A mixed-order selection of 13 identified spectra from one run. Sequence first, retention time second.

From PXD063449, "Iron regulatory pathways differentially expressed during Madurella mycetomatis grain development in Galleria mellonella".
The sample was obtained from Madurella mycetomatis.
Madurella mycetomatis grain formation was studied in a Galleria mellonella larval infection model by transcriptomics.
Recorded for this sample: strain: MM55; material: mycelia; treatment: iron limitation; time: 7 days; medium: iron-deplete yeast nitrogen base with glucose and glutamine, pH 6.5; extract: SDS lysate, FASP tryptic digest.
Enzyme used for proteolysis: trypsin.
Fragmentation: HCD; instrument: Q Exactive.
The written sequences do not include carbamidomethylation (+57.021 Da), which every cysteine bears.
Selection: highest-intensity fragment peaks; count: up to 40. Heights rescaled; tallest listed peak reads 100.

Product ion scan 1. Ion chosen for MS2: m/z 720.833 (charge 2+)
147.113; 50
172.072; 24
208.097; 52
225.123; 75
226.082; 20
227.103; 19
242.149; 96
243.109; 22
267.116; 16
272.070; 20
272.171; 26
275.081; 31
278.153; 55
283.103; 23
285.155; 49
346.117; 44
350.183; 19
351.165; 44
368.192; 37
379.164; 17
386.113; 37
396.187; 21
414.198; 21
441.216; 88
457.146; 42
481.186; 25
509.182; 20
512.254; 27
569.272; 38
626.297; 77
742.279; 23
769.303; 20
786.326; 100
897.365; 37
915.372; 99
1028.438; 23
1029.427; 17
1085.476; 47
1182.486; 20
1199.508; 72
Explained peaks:
y1 147.11
y2 278.15
y3 441.22
y4 512.25
y5 569.27
y6 626.30
y7 786.33
y8 915.37
y10 1085.48
y11 1199.51
b2 242.15
y7-17 769.30
y8-18 897.37
y11-17 1182.49
b2-17 225.12
b4-17 396.19
internal NG 172.07
internal QN 243.11
internal CGG 275.08
internal NGL 285.16
internal CGGA 346.12
internal NGLE 414.20
Proposed peptide: LQNGLECGGAYMK - very high, 99%
RT (min): 29.6

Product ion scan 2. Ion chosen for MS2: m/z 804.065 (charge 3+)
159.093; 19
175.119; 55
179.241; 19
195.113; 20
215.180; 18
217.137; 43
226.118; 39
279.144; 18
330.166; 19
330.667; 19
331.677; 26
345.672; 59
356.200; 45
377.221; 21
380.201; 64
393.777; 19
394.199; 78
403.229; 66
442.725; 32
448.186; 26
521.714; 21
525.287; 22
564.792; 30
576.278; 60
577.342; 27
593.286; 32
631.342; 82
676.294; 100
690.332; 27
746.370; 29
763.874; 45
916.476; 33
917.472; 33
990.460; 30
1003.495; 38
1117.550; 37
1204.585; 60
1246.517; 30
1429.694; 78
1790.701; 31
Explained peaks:
y1 175.12
y3 403.23
y5 631.34
y6 746.37
y8 916.48
y9 1003.50
y10 1117.55
y11 1204.59
y13 1429.69
y14^2 763.87
b5 593.29
b6 690.33
b6^2 345.67
b7^2 394.20
b8^2 442.73
internal PP 195.11
internal PQ 226.12
y8+i 917.47
Proposed peptide: MVQHPPPPPPQSNSLGDLDVER - very high, 99%
RT (min): 37.1

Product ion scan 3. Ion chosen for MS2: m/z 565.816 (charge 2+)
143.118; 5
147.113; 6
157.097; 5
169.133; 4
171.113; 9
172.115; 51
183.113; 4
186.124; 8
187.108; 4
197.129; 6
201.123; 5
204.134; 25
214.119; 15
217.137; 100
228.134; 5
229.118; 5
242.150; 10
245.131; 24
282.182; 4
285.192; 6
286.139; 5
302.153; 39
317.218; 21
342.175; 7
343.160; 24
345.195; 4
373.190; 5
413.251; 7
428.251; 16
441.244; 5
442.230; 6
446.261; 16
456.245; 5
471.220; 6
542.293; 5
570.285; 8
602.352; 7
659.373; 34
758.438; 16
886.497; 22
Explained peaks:
y1 147.11
y2 204.13
y3 317.22
y4 446.26
y6 602.35
y7 659.37
y8 758.44
y10 886.50
b2 245.13
b3 302.15
b4 373.19
y2-18 186.12
y2-17 187.11
y4-18 428.25
a2 217.14
a4 345.20
internal LG-28 143.12
internal VG 157.10
internal LG 171.11
internal VE-28 201.12
internal VGG 214.12
internal GAV 228.13
internal VE 229.12
internal LGA 242.15
internal GVE 286.14
internal GGVE 343.16
Proposed peptide: MLGAVGGVEIGK - very high, 99%
RT (min): 42.1

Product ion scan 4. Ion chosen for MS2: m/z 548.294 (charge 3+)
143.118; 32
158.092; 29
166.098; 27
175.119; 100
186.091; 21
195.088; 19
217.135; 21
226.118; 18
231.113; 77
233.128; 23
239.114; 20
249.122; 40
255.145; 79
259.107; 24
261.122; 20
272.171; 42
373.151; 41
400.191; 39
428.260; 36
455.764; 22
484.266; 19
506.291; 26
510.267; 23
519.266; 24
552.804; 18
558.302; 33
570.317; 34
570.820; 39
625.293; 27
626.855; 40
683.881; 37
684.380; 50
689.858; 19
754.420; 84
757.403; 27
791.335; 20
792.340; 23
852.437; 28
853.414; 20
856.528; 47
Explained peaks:
y1 175.12
y2 272.17
y5 558.30
y7 754.42
y8^2 455.76
y9^2 506.29
y10^2 570.32
y11^2 626.86
y12^2 683.88
y13^2 757.40
y1-17 158.09
y2-17 255.15
b2-18 259.11
b3-18 373.15
a2 249.12
y10^2+i 570.82
y12^2+i 684.38
Proposed peptide: EFNLQTRPVTNAPR - very high, 99%
RT (min): 28.1

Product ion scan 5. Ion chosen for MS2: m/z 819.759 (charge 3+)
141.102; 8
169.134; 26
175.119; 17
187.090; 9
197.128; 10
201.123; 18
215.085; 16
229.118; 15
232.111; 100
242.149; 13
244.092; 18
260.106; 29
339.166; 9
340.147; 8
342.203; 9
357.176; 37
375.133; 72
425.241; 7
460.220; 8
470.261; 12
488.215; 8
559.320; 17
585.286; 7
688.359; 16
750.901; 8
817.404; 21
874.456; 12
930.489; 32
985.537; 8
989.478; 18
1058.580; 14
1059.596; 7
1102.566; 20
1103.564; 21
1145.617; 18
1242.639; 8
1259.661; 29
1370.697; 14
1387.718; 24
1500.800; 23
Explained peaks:
y1 175.12
y5 559.32
y6 688.36
y7 817.40
y8 930.49
y9 1058.58
y10 1145.62
y11 1259.66
y12 1387.72
y13 1500.80
y13^2 750.90
y17^2 985.54
b2 260.11
b3 375.13
b4 488.22
y11-17 1242.64
y12-17 1370.70
a2 232.11
a4 460.22
internal DI-28 201.12
internal DI 229.12
internal LQ 242.15
internal QD 244.09
internal DIL 342.20
internal LQD 357.18
internal DILQ 470.26
Proposed peptide: CVDILQDILQNSKLEEAAIER - very high, 99%
RT (min): 83.7

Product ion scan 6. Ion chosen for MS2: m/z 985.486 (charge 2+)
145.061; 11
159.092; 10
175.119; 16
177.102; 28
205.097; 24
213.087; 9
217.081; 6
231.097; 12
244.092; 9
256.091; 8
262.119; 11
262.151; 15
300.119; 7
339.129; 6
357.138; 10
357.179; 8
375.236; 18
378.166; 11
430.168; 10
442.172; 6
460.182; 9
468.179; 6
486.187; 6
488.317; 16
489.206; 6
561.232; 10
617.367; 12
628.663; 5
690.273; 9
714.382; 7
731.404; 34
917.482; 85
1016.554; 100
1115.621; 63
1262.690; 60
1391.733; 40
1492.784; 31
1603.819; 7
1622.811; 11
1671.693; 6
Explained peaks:
y1 175.12
y2 262.15
y3 375.24
y4 488.32
y5 617.37
y6 731.40
y7 917.48
y8 1016.55
y9 1115.62
y10 1262.69
y11 1391.73
y12 1492.78
b2 205.10
b3 262.12
y6-17 714.38
y13-18 1603.82
b5-18 460.18
b6-18 561.23
b7-18 690.27
a2 177.10
internal GS 145.06
internal ET-18 213.09
internal SE 217.08
internal ET 231.10
internal NE 244.09
internal NEI 357.18
internal TEF 378.17
immonium W 159.09
Proposed peptide: GFGSETEFVVWNEIISR - very high, 99%
RT (min): 87.1

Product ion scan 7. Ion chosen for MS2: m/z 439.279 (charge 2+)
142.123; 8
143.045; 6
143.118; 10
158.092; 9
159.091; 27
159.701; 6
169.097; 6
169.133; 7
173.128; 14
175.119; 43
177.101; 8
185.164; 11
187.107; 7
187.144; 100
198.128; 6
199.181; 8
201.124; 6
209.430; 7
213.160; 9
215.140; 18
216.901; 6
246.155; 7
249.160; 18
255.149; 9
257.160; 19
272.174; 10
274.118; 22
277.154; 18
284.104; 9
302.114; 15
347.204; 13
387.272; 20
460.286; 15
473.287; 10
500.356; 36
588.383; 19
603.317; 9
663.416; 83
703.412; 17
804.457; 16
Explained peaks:
y1 175.12
y3 387.27
y4 500.36
y5 663.42
b2 215.14
y1-17 158.09
y2-17 257.16
a2 187.14
internal IV-28 185.16
internal IV 213.16
internal LY-28 249.16
internal LY 277.15
Proposed peptide: TLYLIVR - high, 95%
Probable co-eluting peptide: VDWLTDKLTAR (3+), giving y2 246.16, y3 347.20, y4 460.29, y5 588.38, y6 703.41, y7 804.46
RT (min): 45.9

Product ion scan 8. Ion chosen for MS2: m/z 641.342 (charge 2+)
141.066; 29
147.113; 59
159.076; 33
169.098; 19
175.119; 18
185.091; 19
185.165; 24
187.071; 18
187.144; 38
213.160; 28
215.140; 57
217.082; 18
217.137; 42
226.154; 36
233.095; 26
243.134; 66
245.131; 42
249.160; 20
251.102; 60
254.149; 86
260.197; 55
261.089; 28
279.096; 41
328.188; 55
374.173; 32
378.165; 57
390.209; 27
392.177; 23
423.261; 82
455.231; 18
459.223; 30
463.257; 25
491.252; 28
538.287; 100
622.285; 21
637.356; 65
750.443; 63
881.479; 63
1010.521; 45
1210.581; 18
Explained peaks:
y1 147.11
y2 260.20
y3 423.26
y4 538.29
y5 637.36
y6 750.44
y7 881.48
y8 1010.52
b2 159.08
b2-18 141.07
b3-18 254.15
internal LV-28 185.17
internal TL-28 187.14
internal LV 213.16
internal TL 215.14
internal ML-28 217.14
internal EM-28 233.10
internal LE 243.13
internal ML 245.13
internal DY-28 251.10
internal EM 261.09
internal DY 279.10
internal LVD 328.19
internal LEM 374.17
internal VDY 378.17
internal MLVD 459.22
internal LVDY 491.25
Proposed peptide: GTLEMLVDYLK - very high, 99%
RT (min): 81.0

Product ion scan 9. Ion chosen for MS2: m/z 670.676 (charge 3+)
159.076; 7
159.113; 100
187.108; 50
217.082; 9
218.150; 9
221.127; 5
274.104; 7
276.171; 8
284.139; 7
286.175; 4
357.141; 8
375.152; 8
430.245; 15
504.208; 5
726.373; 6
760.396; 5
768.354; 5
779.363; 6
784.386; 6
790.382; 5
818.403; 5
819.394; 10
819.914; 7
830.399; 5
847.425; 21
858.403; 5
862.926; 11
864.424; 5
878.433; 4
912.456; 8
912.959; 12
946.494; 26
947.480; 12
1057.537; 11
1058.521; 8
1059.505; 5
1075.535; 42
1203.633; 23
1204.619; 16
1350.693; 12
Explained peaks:
y2 218.15
y6 760.40
y7 847.43
y8 946.49
y9 1075.54
y10 1203.63
y11 1350.69
y12^2 726.37
y15^2 862.93
y16^2 912.46
b2 187.11
b3 286.18
y7-17 830.40
y9-18 1057.54
y9-17 1058.52
a2 159.11
internal SA 159.08
internal DT 217.08
internal SAD 274.10
internal FK 276.17
internal SADT 375.15
y16^2+i 912.96
Proposed peptide: SVVSADTFKEVSQREEAK - very high, 99%
RT (min): 28.2

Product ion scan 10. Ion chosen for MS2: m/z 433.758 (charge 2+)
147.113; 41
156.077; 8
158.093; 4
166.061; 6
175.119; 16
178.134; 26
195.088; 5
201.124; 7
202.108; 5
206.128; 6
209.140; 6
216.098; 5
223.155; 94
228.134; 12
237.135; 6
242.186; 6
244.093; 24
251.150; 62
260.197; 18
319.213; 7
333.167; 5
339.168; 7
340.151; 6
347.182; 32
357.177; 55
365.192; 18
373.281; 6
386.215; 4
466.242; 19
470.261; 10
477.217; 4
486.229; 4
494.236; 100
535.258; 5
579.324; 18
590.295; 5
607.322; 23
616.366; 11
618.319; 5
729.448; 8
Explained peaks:
y1 147.11
y2 260.20
y3 373.28
y5 616.37
y6 729.45
b2 251.15
b3 365.19
b4 494.24
b5 607.32
y2-18 242.19
b3-18 347.18
b5-17 590.30
a2 223.16
a4 466.24
a5 579.32
internal NE-28 216.10
internal IN 228.13
internal NE 244.09
internal INE-18 339.17
internal INE 357.18
internal INEL 470.26
Proposed peptide: HINELLK - very high, 99%
RT (min): 21.4

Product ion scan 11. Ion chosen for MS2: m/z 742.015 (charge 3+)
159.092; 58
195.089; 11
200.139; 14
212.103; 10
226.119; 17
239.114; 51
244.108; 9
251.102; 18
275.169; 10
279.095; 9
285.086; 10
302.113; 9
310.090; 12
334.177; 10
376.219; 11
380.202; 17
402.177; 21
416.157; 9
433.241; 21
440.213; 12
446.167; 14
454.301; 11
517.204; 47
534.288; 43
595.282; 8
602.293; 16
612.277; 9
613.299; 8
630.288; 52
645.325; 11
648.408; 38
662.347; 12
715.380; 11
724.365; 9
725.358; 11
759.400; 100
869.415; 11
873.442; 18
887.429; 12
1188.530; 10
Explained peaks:
y3 275.17
y4 376.22
y5 433.24
y6 534.29
y7 662.35
y8 759.40
y8^2 380.20
y9 873.44
b2 239.11
b3 402.18
b4 517.20
b5 630.29
b8 887.43
b10 1188.53
y2-18 200.14
y7-17 645.33
b5-18 612.28
b6-18 725.36
b8-18 869.42
a5 602.29
internal NP 212.10
internal PQ 226.12
internal GW 244.11
internal YD-28 251.10
internal YD 279.10
internal WD 302.11
internal HYD 416.16
internal SGWD 446.17
immonium W 159.09
Proposed peptide: THYDLISGWDYNPQTGTGAK - very high, 99%
RT (min): 51.8

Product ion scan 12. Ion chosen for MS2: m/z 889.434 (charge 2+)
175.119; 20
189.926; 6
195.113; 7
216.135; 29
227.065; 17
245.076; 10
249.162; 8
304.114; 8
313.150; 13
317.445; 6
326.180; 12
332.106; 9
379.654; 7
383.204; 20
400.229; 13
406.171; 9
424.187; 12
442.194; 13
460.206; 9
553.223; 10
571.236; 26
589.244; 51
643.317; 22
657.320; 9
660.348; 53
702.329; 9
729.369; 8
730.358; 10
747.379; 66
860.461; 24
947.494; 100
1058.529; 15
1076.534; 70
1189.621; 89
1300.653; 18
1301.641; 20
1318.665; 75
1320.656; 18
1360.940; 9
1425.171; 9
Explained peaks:
y1 175.12
y4 400.23
y6 660.35
y7 747.38
y8 860.46
y9 947.49
y10 1076.53
y11 1189.62
y12 1318.67
b2 245.08
b3 332.11
b4 460.21
b5 589.24
b6 702.33
y3-17 326.18
y4-17 383.20
y6-17 643.32
y7-18 729.37
y7-17 730.36
y10-18 1058.53
y12-18 1300.65
y12-17 1301.64
b2-18 227.07
b4-18 442.19
b5-18 571.24
a3 304.11
internal SK 216.14
Proposed peptide: (+42.01)-SDSKELESISPYGPAR - very high, 99%
RT (min): 45.2

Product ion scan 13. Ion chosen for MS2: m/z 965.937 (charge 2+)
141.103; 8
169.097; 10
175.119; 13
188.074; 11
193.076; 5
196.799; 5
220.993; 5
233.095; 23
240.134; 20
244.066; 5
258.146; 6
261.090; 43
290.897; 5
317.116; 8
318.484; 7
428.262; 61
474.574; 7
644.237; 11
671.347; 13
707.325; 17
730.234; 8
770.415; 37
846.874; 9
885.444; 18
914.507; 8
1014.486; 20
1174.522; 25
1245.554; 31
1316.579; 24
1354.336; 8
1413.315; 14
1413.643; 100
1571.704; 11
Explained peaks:
y1 175.12
y4 428.26
y6 671.35
y7 770.42
y8 885.44
y9 1014.49
y10 1174.52
y11 1245.55
y12 1316.58
y13 1413.64
y13^2 707.33
y15 1571.70
b2 261.09
a2 233.10
internal PA-28 141.10
internal PA 169.10
internal PAA 240.13
internal VGT 258.15
internal PAACED 644.24
Proposed peptide: MEVGTPAACEDVNEPGVR - very high, 99%
RT (min): 34.4